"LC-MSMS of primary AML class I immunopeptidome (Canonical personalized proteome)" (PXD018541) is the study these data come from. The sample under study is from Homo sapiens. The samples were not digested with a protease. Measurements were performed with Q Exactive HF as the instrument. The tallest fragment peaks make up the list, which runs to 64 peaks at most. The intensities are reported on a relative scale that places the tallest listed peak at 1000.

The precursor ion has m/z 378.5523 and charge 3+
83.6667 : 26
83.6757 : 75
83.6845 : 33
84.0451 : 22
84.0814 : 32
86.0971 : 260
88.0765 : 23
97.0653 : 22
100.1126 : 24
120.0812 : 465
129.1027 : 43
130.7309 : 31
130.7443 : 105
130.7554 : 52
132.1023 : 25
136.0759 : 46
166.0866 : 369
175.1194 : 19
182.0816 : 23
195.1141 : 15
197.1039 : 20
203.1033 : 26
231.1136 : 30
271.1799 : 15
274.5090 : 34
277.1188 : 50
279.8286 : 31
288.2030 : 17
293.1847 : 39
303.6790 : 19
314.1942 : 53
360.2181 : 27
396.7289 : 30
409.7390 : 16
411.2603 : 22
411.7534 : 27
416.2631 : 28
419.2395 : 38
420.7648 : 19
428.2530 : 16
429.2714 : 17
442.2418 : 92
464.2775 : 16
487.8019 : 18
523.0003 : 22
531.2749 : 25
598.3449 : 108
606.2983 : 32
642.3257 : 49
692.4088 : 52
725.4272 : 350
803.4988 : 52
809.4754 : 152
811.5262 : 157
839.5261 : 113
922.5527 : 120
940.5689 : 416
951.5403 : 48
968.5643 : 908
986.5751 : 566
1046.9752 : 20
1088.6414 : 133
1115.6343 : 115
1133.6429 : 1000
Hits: {"GRIDRKIEF": "60%", "GRLDRKIEF": "35%"}
Leucine and isoleucine cannot be told apart here.
Peaks accounted for (top candidate):
1133.6429  precursor
968.5643  b8
120.0812  imm. F
940.5689  a8
166.0866  y1
86.0971  imm. L/I
811.5262  a7
839.5261  b7
598.3449  b5
442.2418  b4
692.4088  y5
277.1188  y2-H2O
951.5403  b8-NH3
84.0814  imm. K-NH3
411.7534  b7-NH3++
411.2603  b7-H2O++
84.0451  imm. E-H2O
197.1039  b2-NH3